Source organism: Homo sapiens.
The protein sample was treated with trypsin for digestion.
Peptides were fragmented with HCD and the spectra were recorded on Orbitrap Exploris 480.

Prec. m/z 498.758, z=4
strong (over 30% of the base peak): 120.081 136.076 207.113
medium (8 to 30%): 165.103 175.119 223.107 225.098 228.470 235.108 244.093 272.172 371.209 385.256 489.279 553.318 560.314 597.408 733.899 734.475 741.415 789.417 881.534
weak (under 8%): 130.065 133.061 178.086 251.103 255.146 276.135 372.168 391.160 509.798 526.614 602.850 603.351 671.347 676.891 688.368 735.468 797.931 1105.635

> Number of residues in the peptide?
16 residues.

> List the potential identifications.
YSFQDFVSHFHVLLPR
Match confidence: 99%

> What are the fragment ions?
y1 = 175.119 | y2 = 272.172 | y3 = 385.256 | y5 = 597.408 | y6 = 734.475 | y7 = 881.534 | y8++ = 509.798 | y9 = 1105.635 | y9++ = 553.318 | y10++ = 602.850 | y12++ = 733.899 | y13++ = 797.931 | b2 = 251.103 | y2-NH3 = 255.146 | y13-NH3++ = 789.417 | a2 = 223.107 | internal-SF-CO = 207.113 | internal-SH = 225.098 | internal-SF = 235.108 | internal-QD = 244.093 | internal-FQ = 276.135 | internal-SHF = 372.168 | internal-FQD = 391.160 | imm(F) = 120.081 | imm(Y) = 136.076 | y10++ M+1 = 603.351